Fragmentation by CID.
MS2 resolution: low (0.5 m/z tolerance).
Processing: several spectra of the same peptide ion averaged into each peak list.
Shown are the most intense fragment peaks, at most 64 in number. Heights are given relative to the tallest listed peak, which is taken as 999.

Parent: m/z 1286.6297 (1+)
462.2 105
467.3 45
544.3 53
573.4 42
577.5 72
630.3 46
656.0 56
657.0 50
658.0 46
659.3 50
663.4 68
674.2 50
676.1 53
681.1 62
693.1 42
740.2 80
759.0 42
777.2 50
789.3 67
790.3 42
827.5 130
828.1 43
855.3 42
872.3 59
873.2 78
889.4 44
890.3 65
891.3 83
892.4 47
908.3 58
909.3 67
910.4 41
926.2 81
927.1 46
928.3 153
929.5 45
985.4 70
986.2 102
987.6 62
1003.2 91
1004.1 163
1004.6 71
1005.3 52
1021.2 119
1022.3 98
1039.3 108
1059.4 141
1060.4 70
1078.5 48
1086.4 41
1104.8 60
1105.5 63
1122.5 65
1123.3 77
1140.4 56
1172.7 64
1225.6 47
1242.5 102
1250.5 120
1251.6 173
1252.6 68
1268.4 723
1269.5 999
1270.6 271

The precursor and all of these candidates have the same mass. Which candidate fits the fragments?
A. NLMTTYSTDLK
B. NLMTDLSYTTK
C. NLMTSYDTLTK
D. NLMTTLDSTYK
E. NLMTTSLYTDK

Select C (NLMTSYDTLTK).

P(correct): 99%
What each peak is: 462.2 (y(4)), 928.3 (y(8)), 1059.4 (y(9) +M), 926.2 (b(8)), 1039.3 (b(9) +L), 1021.2 (b(9)-H2O), 1268.4 (p-H2O), 1269.5 (p-NH3), 927.1 (b(8) isotope), 1022.3 (b(9)-H2O isotope), 1060.4 (y(9) isotope)